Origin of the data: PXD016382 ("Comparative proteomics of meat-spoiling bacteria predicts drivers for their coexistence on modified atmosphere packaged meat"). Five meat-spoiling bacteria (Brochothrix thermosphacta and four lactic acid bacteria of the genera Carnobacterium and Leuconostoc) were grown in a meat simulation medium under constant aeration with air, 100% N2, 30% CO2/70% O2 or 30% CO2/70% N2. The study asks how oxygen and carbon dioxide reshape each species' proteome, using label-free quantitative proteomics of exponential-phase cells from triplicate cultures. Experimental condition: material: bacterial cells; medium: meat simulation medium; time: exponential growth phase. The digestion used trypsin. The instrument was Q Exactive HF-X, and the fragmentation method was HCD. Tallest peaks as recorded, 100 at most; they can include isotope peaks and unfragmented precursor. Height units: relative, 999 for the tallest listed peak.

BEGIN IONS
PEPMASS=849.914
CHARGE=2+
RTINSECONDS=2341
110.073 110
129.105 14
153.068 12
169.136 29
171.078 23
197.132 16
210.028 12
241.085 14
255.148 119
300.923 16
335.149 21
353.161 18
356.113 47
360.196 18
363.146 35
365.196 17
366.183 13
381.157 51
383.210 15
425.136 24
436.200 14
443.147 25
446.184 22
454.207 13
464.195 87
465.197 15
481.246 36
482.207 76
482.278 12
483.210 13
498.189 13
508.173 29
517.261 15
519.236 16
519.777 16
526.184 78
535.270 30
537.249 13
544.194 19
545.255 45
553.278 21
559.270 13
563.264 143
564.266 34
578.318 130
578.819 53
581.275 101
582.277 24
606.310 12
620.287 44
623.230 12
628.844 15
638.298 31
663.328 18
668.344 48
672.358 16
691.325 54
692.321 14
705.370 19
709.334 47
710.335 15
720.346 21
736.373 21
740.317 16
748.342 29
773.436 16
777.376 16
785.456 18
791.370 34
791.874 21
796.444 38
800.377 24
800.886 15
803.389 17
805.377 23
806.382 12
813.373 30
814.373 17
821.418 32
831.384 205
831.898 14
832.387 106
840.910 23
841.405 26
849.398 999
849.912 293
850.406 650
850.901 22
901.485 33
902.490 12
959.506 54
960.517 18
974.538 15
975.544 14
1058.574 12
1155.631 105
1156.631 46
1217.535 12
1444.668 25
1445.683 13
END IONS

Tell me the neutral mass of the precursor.
1697.813 Da, where the mass equals 2 times (m/z − 1.00728).

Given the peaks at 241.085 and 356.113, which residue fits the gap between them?
The spacing of 115.028 matches aspartate (D), whose residue mass is 115.027.

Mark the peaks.
immonium H	110.07
b2	241.09
y2	255.15
b3	356.11
internal PVY	360.20
y3-H2O	365.20
y3-NH3	366.18
y3	383.21
b4-H2O	425.14
b4	443.15
y4	482.28
b5-H2O	526.18
b5	544.19
y10^2	578.32
y10^2 13C	578.82
y11^2	628.84
y6	668.34
y12^2	672.36
b7	740.32
b14^2	791.37
b14^2 13C	791.87
y7	796.44
precursor-H2O^2	840.91
precursor-NH3^2	841.41
precursor^2	849.91
y8	959.51
y8 13C	960.52
y9	1058.57
y10	1155.63
y10 13C	1156.63
b11	1217.54
b13	1444.67
b13 13C	1445.68

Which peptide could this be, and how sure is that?
(-17.03)-QEDSTPVYKGEVQHV, probability 99%

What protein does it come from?
Beta-glucoside-specific PTS transporter subunit IIABC (KIJ07_00775, A0ABS7V0S7, Leuconostoc gelidum), residues 614 to 628.